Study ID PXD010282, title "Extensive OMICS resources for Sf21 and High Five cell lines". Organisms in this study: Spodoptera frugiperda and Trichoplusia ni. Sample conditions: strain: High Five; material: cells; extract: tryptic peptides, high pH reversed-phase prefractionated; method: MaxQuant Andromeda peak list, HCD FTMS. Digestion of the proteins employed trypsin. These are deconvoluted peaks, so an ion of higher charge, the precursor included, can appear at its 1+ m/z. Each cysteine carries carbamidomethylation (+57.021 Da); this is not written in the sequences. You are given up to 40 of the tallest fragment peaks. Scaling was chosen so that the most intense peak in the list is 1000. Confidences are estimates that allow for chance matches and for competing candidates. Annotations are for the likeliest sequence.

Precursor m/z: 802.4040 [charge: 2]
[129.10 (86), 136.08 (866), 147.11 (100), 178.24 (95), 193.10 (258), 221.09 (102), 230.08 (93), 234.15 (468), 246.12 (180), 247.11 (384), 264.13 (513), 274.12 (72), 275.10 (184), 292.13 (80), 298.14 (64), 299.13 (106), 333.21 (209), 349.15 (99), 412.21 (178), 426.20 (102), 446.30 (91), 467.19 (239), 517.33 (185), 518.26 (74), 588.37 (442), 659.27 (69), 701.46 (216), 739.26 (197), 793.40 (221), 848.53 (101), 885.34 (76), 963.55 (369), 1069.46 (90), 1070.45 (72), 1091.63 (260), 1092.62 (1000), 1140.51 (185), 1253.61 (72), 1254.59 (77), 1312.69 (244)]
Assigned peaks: 147.11 -> y1 | 234.15 -> y2 | 333.21 -> y3 | 446.30 -> y4 | 517.33 -> y5 | 588.37 -> y6 | 701.46 -> y7 | 848.53 -> y8 | 963.55 -> y9 | 1312.69 -> y12 | 292.13 -> b2 | 349.15 -> b3 | 129.10 -> y1-H2O | 274.12 -> b2-H2O | 275.10 -> b2-NH3 | 739.26 -> b6-NH3 | 885.34 -> b7-H2O | 1069.46 -> b9-H2O | 1070.45 -> b9-NH3 | 1140.51 -> b10-H2O | 1254.59 -> b11-NH3 | 264.13 -> a2 | 793.40 -> p-H2O 2+ | 193.10 -> int YG-CO | 221.09 -> int YG | 136.08 -> imm. Y
Rank 1: QYGYEDFIAALVSK
Est. probability: 99%
Calculated monoisotopic mass: 1602.7930 Da
Precursor mass error: +0.3 ppm
Backbone bonds with an ion: 11 of 13
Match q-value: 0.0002
Protein: T-complex protein 1 subunit theta (LOC113498305, A0A7E5W0E1)
Taxon: Trichoplusia ni
Residues the ladder does not order: Q1-Y2, Y4-E5